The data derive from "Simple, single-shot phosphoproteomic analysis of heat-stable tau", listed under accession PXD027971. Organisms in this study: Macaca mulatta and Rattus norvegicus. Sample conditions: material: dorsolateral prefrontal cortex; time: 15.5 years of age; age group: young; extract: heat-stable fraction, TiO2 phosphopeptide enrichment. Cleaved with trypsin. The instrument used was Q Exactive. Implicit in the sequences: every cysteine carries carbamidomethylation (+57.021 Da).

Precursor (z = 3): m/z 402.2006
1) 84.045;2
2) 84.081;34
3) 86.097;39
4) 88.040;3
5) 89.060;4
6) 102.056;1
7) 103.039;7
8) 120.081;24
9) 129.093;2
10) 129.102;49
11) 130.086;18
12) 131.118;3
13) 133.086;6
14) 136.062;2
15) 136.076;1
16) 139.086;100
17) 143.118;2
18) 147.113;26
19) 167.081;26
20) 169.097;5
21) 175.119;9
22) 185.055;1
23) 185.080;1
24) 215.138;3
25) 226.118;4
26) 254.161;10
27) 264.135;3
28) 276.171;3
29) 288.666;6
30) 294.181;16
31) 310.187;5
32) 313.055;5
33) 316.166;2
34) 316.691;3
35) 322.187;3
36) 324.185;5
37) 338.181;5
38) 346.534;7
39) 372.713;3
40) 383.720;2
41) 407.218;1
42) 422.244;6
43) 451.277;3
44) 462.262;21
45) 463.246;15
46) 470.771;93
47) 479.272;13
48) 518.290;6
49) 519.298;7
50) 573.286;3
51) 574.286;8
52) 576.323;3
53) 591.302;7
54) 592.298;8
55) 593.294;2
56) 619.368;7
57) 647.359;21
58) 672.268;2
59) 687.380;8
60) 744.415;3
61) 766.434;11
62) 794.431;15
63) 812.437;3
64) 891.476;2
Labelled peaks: 147.113: y_1+ | 294.181: y_2+ | 687.380: y_6+ | 422.244: y_7++ | 470.771: y_8++ | 519.298: y_9++ | 346.534: y_9+++ | 129.102: y_1-H2O+ | 130.086: y_1-NH3+ | 276.171: y_2-H2O+ | 167.081: b_2-H3PO4+ | 264.135: b_3-H3PO4+ | 407.218: b_8-H3PO4++ | 316.166: internal PAF | 479.272: internal PRPQ | 576.323: internal PPRPQ | 647.359: internal PRPQPA | 84.045: Imm-Q-NH3 | 84.081: Imm-K-NH3 | 120.081: Imm-F
Putative peptide: S[Phospho]PPRPQPAFK, probability 99%
Monoisotopic mass: 1203.5802 Da
Precursor mass error: -0.2 ppm
Precursor neutral mass: 1203.580 Da
Peptide ends: one end was not made by the enzyme
Stretches of unproven order: P5-A8